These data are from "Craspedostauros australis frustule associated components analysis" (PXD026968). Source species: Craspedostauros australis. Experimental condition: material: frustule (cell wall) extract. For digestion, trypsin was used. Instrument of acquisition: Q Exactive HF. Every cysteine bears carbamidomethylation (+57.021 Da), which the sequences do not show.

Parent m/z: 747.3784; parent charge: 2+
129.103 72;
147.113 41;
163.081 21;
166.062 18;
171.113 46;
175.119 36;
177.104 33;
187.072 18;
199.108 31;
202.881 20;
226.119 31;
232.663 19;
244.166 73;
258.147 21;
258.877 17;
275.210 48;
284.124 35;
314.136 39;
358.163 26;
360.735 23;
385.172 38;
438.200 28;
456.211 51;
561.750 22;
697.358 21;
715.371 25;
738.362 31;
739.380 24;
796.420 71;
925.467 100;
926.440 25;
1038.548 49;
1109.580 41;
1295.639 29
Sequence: TPDAAIEGSYVDKK
Reliability: very high
Chemical formula: C65H104N16O24 | Monoisotopic mass: 1492.7409 Da | Precursor mass error: +0.9 ppm | Matched intensity: 63% | Bond coverage: 8 of 13 | Residues the ladder does not order: T1-P2, G8-D12
Annotated peaks: {"y8": 925.467, "y1-H2O": 129.103, "y7": 796.420, "b5": 456.211, "y9": 1038.548, "y2": 275.210, "a2": 171.113, "y10": 1109.580, "y1": 147.113, "b3": 314.136, "b4": 385.172, "int(PDA)": 284.124, "b2": 199.108, "p-H2O(2+)": 738.362, "y12": 1295.639, "b5-H2O": 438.200, "int(DA)": 187.072}